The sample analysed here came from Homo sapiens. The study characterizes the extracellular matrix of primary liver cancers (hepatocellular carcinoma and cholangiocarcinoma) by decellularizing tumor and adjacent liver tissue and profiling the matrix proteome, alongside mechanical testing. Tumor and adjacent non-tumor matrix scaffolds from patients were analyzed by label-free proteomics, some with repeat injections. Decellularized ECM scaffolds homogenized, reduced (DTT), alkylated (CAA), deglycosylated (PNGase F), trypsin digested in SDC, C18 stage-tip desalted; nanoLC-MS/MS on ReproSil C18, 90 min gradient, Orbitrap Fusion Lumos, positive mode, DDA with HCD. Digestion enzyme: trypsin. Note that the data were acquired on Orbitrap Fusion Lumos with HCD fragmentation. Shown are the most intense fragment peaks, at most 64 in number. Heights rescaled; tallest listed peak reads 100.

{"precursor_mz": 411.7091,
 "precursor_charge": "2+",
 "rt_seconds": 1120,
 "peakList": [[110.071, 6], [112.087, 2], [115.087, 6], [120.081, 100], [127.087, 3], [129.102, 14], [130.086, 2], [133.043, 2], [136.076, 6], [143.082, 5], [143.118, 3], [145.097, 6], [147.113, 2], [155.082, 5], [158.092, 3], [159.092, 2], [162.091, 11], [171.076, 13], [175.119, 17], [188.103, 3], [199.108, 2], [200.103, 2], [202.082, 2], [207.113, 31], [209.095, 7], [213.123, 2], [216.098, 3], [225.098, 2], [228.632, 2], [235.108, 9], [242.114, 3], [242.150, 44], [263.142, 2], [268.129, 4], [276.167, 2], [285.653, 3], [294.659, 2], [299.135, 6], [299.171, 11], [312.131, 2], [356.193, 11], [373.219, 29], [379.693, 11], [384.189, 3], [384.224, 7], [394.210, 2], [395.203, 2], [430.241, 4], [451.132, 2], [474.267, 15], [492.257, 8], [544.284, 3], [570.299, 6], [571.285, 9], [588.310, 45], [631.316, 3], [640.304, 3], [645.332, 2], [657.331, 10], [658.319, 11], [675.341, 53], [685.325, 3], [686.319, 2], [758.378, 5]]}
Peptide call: FSNTPTR
Confidence: firm
Formula: C35H55N11O12 | Monoisotopic mass: 821.4032 Da | Precursor error: +0.6 ppm | Share of listed intensity explained: 62% | Bond coverage: 6 of 6 | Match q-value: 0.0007 | Source protein: Collagen alpha-3(VI) chain (COL6A3, P12111) | Protein positions: 2515-2521 | Order not shown by the fragments: none
Fragment matches: immonium R-NH3 112.087, immonium F 120.081, y1-NH3 158.092, y1 175.119, internal NT-CO 188.103, internal TP 199.108, internal SN 202.082, a2 207.113, internal NT 216.098, y4-H2O(2+) 228.632, b2 235.108, y2 276.167, y5-H2O(2+) 285.653, y5(2+) 294.659, y3-NH3 356.193, y3 373.219, y4 474.267, y5-H2O 570.299, y5-NH3 571.285, y5 588.310, y6-H2O 657.331, y6-NH3 658.319, y6 675.341